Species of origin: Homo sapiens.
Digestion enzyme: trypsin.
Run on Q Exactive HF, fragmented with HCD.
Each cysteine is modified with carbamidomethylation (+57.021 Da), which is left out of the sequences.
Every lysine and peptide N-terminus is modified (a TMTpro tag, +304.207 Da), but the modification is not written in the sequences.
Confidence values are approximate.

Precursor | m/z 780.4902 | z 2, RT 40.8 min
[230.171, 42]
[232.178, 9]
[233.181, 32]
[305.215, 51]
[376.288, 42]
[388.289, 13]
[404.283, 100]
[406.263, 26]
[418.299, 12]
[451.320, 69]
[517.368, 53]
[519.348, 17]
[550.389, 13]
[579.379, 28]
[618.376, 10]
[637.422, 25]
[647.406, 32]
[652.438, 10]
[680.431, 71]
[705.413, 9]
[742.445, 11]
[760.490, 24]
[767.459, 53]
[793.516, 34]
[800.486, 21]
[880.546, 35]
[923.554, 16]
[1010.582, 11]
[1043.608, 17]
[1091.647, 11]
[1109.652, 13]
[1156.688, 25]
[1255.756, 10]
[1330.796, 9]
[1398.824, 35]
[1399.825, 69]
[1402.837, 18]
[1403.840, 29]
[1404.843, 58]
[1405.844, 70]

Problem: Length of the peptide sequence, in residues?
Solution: Peptide length = 8 residues.

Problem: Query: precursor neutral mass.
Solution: Applying (m/z − 1.00728) × 2 yields 1558.966 Da.

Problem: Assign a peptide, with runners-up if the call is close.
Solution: TIQLYSVK
Chance of being right: 99%

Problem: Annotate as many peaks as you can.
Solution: y1 at 451.32; y2 at 550.39; y3 at 637.42; y4 at 800.49; b1 at 406.26; b2 at 519.35; b3 at 647.41; b4 at 760.49; b5 at 923.55; b6 at 1010.58; b7 at 1109.65; b7-H2O at 1091.65; cleaved tag at 305.22

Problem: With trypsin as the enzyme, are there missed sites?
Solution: Missed cleavages: none.

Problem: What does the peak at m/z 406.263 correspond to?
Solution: It is b1 at m/z 406.263: the first residue (T), charge 1+.

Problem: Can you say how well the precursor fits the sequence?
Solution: theoretical_mz=780.4863; error=+5.0 ppm.

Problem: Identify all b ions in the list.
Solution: b1, b2, b3, b4, b5, b6 and b7.